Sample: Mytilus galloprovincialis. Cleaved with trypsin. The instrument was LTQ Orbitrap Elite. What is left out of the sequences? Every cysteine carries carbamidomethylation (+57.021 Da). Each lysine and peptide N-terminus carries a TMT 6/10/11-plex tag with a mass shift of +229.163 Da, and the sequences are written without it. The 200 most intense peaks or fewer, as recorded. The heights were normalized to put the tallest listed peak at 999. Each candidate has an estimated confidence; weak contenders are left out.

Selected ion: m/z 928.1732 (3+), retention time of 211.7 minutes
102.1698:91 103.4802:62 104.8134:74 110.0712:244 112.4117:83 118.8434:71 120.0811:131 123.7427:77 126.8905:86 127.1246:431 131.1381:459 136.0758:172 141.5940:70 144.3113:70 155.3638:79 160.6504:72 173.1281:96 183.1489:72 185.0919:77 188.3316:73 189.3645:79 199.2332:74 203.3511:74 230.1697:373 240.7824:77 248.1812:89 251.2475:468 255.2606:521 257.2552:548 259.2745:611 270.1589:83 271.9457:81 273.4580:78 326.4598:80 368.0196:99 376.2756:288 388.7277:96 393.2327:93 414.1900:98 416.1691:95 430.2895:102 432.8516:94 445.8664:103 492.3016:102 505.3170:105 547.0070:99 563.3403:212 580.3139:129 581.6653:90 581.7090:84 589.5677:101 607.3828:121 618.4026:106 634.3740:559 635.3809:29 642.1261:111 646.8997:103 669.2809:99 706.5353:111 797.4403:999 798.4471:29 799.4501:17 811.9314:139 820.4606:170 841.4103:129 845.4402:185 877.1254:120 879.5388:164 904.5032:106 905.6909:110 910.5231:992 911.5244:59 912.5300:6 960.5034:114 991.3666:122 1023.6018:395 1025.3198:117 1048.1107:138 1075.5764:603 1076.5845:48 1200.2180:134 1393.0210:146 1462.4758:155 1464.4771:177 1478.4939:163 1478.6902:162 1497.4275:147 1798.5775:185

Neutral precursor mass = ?
2781.498 Da = 3 × (m/z − 1.00728).

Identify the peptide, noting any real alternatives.
YVAAYLLASLGGNANPSASDLEK
ID confidence: almost certain, 99%

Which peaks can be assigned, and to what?
127.1246 tag reporter | 131.1381 tag reporter | 136.0758 imm. Y | 230.1697 intact tag | 376.2756 y1+ | 393.2327 b1+ | 492.3016 b2+ | 505.3170 y2+ | 563.3403 b3+ | 618.4026 y3+ | 634.3740 b4+ | 635.3809 b4+ M+1 | 797.4403 b5+ | 798.4471 b5+ M+1 | 799.4501 b5+ M+2 | 820.4606 y5+ | 910.5231 b6+ | 911.5244 b6+ M+1 | 912.5300 b6+ M+2 | 1023.6018 b7+ | 1075.5764 y8+ | 1076.5845 y8+ M+1

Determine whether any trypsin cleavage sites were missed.
There are none.

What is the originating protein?
Large ribosomal subunit protein P2 (p2, B6ZCB1), residues 3 to 25 (shared; other genes: 1).

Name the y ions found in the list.
y1, y2, y3, y5 and y8.